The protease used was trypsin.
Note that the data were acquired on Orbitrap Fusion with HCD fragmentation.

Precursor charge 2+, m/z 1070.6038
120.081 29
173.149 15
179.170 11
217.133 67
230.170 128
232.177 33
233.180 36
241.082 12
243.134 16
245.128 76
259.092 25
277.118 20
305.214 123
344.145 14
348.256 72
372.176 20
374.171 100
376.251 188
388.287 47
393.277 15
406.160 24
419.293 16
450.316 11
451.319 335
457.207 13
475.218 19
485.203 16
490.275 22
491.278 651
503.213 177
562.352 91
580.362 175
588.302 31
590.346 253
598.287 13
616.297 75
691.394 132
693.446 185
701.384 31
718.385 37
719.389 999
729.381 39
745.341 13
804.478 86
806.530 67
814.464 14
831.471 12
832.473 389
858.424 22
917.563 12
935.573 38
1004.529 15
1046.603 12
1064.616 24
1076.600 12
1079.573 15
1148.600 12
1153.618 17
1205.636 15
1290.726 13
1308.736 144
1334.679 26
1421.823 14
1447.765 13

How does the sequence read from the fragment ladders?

At charge 2+, a precursor m/z of 1070.6038 gives a neutral mass of 2139.193 Da.

Take water plus a proton (19.018) as the start and read the y series from the C-terminus:
y1 451.319: +432.301 = K(+304.21)
y2 580.362: +129.043 = E
y3 693.446: +113.084 = L/I
y4 806.530: +113.084 = L/I
y5 935.573: +129.043 = E
y6 1064.616: +129.043 = E
y8 1308.736: +244.120 = possibly F + P, or L/I + M
y9 1421.823: +113.087 = L/I
Spacing between the final y ion and MH+: 718.38 = a gap that this step does not resolve

The b series goes from the N-terminus, and its starting value is a proton (1.007):
b1 376.251: +375.244 = A with the terminal +304.21
b2 491.278: +115.027 = D
b3 590.346: +99.068 = V
b4 719.389: +129.043 = E
b5 832.473: +113.084 = L/I
b7 1076.600: +244.127 = possibly F + P, or L/I + M
b8 1205.636: +129.036 = E
b9 1334.679: +129.043 = E
b10 1447.765: +113.086 = L/I
Whole peptide (MH+, less water) minus the last b ion: 674.42 = a gap that this step does not resolve

The steps fix (tmtpro)-ADVEL{244.127}EELLEK(tmtpro), where a mass stands for residues that they leave open. Read L as L or I.

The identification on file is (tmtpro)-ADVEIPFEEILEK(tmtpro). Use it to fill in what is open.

- PF: calculated 244.121, observed 244.127
Total: 2139.196 Da calculated, 2139.193 Da from the precursor.

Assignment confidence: very strong
Ions assigned: {"120.081": "F immonium", "217.133": "PF-CO internal", "241.082": "EE-H2O internal", "243.134": "EI internal", "245.128": "PF internal", "259.092": "EE internal", "277.118": "FE internal", "305.214": "intact tag", "344.145": "DVE internal", "348.256": "a1", "372.176": "EEI internal", "374.171": "PFE internal", "376.251": "b1", "406.160": "FEE internal", "451.319": "y1", "491.278": "b2", "503.213": "PFEE internal", "562.352": "a3", "580.362": "y2", "590.346": "b3", "616.297": "PFEEI internal", "691.394": "a4", "693.446": "y3", "701.384": "b4-H2O", "719.389": "b4", "729.381": "PFEEIL internal", "804.478": "a5", "806.530": "y4", "814.464": "b5-H2O", "832.473": "b5", "917.563": "y5-H2O", "935.573": "y5", "1046.603": "y6-H2O", "1064.616": "y6", "1076.600": "b7", "1205.636": "b8", "1290.726": "y8-H2O", "1308.736": "y8", "1334.679": "b9", "1421.823": "y9", "1447.765": "b10"}